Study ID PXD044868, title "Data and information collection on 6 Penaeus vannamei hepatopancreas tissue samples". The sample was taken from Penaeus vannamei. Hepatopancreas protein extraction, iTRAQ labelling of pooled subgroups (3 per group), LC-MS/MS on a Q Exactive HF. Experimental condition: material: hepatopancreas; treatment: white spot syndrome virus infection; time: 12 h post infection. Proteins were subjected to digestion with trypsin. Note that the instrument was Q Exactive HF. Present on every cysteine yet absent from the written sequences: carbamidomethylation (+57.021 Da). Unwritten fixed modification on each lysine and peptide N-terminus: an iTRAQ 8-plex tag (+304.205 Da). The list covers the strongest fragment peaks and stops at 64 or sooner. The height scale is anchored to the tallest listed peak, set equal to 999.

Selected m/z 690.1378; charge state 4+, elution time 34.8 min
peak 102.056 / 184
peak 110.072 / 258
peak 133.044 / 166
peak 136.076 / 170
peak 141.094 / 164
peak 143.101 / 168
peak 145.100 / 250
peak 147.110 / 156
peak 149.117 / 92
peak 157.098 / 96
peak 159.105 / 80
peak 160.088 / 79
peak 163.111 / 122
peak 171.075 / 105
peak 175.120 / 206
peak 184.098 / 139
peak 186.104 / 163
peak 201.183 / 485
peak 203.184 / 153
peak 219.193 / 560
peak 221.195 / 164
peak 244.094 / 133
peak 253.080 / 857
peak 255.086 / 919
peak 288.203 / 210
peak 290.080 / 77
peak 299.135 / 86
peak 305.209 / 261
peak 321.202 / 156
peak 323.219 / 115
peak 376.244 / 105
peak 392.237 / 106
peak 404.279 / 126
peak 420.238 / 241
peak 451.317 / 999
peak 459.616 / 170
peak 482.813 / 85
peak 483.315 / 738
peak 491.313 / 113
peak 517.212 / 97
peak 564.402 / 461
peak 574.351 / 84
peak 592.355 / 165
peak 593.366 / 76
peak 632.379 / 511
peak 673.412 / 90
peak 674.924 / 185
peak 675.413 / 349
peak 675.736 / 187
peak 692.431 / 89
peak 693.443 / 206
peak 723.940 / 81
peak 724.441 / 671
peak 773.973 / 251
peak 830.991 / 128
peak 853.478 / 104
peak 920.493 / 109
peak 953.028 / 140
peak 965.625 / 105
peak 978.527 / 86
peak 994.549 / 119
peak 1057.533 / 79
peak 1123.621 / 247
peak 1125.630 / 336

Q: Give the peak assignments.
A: y1 +K at 451.32; y2 +L at 564.40; y3 +E at 693.44; y4 +C at 853.48; b1 +D at 420.24; b3 +LK at 965.63; b3++ at 483.32; b6++ +PSN at 632.38; b8++ +IA at 724.44; b9++ +V at 773.97; b10++ +N at 830.99; b12++ +ED at 953.03; int(PSN) at 299.14; Imm-E at 102.06; Imm-C(cam) at 133.04

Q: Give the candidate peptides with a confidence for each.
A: DLKPSNIAVNEDCELK 0.99